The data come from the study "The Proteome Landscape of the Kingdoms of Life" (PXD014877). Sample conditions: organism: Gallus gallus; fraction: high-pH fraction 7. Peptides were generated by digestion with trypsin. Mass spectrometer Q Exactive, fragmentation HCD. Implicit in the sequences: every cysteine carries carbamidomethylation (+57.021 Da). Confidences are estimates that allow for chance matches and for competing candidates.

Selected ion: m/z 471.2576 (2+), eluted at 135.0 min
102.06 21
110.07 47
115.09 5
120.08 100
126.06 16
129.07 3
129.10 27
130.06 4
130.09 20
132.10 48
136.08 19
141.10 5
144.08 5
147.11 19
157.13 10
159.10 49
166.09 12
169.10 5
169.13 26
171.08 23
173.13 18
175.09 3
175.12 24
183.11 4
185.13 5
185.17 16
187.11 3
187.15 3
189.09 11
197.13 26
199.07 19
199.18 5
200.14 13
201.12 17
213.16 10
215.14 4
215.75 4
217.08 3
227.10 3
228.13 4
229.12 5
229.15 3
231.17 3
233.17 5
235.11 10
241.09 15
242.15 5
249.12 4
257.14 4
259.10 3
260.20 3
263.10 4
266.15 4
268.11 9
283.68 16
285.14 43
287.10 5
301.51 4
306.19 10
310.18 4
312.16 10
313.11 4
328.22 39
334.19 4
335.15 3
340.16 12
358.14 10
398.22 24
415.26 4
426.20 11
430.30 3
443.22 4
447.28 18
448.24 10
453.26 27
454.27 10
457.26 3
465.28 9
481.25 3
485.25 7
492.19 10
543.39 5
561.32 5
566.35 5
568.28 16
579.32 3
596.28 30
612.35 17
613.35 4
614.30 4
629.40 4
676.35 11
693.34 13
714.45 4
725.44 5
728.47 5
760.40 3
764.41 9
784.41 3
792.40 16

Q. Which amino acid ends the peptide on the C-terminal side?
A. L/I, leucine or isoleucine.

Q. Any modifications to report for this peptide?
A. No reportable modification.

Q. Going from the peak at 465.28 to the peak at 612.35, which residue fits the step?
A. The gap comes to 147.07. The residue that fits is phenylalanine (F), residue mass 147.07.

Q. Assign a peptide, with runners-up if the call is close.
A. ESLFHPVL
Match probability: 99%
Alternative assignments: n/a

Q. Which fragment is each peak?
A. 102.06 a1+ | 110.07 imm H | 120.08 imm F | 132.10 y1+ | 189.09 a2+ | 199.07 b2-H2O+ | 213.16 y2-H2O+ | 217.08 b2+ | 231.17 y2+ | 312.16 b3-H2O+ | 328.22 y3+ | 334.19 internal HPV | 398.22 internal LFH | 447.28 y4-H2O+ | 465.28 y4+ | 481.25 internal FHPV | 485.25 internal SLFH | 596.28 b5-H2O+ | 612.35 y5+ | 614.30 b5+ | 693.34 b6-H2O+ | 725.44 y6+ | 792.40 b7-H2O+

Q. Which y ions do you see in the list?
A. y1, y2, y3, y4, y5 and y6.

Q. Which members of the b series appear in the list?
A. b2 and b5.

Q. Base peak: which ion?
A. The signal at m/z 120.08 corresponds to imm F, namely the immonium ion of phenylalanine.